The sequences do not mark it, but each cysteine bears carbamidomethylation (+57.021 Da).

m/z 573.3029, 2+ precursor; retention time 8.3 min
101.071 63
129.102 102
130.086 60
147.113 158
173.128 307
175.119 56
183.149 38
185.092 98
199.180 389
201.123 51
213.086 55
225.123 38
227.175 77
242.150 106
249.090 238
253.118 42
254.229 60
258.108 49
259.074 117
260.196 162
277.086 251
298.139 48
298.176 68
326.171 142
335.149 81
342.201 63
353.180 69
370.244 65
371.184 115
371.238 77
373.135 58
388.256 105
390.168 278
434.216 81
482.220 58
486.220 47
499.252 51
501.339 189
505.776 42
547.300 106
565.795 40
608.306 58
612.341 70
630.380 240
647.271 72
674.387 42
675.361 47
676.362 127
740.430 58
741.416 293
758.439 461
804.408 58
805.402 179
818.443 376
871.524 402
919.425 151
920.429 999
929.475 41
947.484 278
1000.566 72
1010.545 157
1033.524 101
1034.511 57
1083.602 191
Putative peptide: IIDEQLVCR
Confidence in the match: fairly confident, 90%
Alternatives: none in contention
Modifications: only the fixed ones
Elemental formula: C48H84N14O16S
Precursor mass error: +0.2 ppm
Backbone bonds with an ion: 7 of 8
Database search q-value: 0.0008
Neutral mass: 1144.591 Da
Stretches of unproven order: none
Fragment ions: 101.071 is imm(Q) | 175.119 is y1 | 199.180 is a2 | 227.175 is b2 | 335.149 is y2 | 342.201 is b3 | 434.216 is y3 | 547.300 is y4 | 675.361 is y5 | 804.408 is y6 | 919.425 is y7

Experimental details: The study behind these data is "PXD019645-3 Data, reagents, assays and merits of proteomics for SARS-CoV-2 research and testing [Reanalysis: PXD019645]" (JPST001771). Recorded for this sample: material: cells. Digestion was done with trypsin. Spectra from Orbitrap Fusion Lumos.